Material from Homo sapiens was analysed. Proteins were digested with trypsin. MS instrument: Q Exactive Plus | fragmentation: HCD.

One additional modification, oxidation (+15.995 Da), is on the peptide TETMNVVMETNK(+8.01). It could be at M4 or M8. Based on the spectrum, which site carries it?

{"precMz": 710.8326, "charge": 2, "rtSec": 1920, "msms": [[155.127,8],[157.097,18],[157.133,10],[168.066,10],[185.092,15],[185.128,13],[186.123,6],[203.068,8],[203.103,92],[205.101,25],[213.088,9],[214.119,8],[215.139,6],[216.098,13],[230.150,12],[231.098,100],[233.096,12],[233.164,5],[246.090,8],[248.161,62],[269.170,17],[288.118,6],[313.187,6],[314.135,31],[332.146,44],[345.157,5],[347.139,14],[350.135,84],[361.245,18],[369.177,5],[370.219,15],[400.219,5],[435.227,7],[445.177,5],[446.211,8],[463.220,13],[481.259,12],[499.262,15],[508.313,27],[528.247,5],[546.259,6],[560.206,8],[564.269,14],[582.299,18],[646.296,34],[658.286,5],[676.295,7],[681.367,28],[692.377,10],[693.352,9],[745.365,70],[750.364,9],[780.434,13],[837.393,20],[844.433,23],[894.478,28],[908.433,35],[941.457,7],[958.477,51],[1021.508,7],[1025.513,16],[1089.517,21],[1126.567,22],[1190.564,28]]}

site: M8 | peptide: TETMNVVM(+15.99)ETNK(+8.01). y5 at 646.296, y6 at 745.365 and y8 at 958.477: consistent with M8, not with M4.

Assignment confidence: 99%
Peak identities: y1 = 155.127 | y2 = 269.170 | y3 = 370.219 | y4 = 499.262 | y5 = 646.296 | y6 = 745.365 | y7 = 844.433 | y8 = 958.477 | y9 = 1089.517 | y10 = 1190.564 | b2 = 231.098 | b3 = 332.146 | b6 = 676.295 | y5-CH4SO = 582.299 | y6-CH4SO = 681.367 | y7-CH4SO = 780.434 | y8-CH4SO = 894.478 | y8-NH3 = 941.457 | y9-CH4SO = 1025.513 | y10-CH4SO = 1126.567 | b2-H2O = 213.088 | b3-H2O = 314.135 | b4-H2O = 445.177 | b5-NH3 = 560.206 | b6-H2O = 658.286 | a2 = 203.103 | int NV-CO = 186.123 | int TM-CO = 205.101 | int NV = 214.119 | int TN = 216.098 | int TM = 233.096 | int MN = 246.090 | int NVV = 313.187 | int MNV = 345.157 | int TMN = 347.139 | int TMNV = 446.211